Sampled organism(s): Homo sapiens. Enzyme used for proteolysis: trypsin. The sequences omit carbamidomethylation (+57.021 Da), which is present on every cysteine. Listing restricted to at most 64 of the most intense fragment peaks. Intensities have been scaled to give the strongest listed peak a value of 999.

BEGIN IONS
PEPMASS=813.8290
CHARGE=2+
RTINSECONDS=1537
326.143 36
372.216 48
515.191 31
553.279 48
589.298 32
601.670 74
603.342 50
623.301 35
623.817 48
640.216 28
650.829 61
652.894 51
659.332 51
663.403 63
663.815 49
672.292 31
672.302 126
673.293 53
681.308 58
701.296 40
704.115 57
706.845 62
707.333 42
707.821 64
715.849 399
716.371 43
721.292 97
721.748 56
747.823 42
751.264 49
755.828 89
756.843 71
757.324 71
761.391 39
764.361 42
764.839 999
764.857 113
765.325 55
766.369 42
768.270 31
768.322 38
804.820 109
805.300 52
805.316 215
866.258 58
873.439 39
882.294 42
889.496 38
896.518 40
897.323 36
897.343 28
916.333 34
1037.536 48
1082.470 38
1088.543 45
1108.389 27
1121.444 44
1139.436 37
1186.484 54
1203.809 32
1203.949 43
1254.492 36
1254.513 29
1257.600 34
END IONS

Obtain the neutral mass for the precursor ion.
The m/z less the proton mass (1.00728), all multiplied by 2, is 1625.643 Da.

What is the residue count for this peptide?
A total of 13 residues.

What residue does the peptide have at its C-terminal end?
K (lysine).

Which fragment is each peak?
761.391 (y6+); 721.292 (y11++); 866.258 (b7+); 1108.389 (b9+); 1186.484 (y9-NH3+); 553.279 (y9-H3PO4++); 672.302 (y11-H3PO4++); 707.821 (y12-H3PO4++); 326.143 (b4-H3PO4+); 640.216 (b6-H3PO4+); 768.270 (b7-H3PO4+); 897.323 (b8-H3PO4+); 1139.436 (b10-H3PO4+); 1254.492 (b11-H3PO4+); 764.839 (precursor-H3PO4++); 804.820 (precursor-H2O++); 805.316 (precursor-NH3++)

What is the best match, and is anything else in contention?
NAS[Phospho]AS[Phospho]FQELEDKK
Match probability: 0.99

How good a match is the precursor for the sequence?
Compared with the calculated m/z (813.8261), the error amounts to +3.6 ppm.